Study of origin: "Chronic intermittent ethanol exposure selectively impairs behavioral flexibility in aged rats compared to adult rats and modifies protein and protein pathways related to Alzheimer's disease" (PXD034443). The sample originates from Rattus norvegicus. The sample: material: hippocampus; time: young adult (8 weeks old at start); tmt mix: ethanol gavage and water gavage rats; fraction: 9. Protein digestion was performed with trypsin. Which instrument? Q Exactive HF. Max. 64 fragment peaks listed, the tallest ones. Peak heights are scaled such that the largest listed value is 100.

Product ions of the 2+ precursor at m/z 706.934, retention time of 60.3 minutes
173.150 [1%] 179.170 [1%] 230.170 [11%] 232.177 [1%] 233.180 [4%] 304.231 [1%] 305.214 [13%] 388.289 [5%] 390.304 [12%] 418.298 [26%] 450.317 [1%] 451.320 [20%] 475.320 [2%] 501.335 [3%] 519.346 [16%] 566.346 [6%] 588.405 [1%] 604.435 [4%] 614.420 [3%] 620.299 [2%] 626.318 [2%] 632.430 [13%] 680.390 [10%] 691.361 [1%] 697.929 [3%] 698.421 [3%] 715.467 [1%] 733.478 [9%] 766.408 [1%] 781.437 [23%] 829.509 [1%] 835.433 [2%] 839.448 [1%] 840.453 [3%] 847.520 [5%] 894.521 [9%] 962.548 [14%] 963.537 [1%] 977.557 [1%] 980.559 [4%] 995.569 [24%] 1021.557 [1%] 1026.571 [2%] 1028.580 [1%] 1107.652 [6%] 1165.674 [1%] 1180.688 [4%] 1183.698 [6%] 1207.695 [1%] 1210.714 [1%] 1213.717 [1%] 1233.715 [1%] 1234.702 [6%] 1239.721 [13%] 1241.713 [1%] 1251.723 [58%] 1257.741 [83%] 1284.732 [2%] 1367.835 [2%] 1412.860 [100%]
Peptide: (tmtpro)-ITITNDK(tmtpro)
Certainty: 99%
Molecular formula: C50[13C]14H111N11[15N]4O19 | Monoisotopic mass: 1411.8532 Da | Cleavages seen: 6 of 6
Explained peaks: 305.214 (cleaved tag) | 390.304 (a1) | 418.298 (b1) | 451.320 (y1) | 501.335 (b2-H2O) | 519.346 (b2) | 566.346 (y2) | 604.435 (a3) | 614.420 (b3-H2O) | 632.430 (b3) | 680.390 (y3) | 697.929 (precursor-H2O 2+) | 698.421 (precursor-NH3 2+) | 715.467 (b4-H2O) | 733.478 (b4) | 781.437 (y4) | 829.509 (b5-H2O) | 847.520 (b5) | 894.521 (y5) | 962.548 (b6) | 977.557 (y6-H2O) | 995.569 (y6) | 1412.860 (precursor)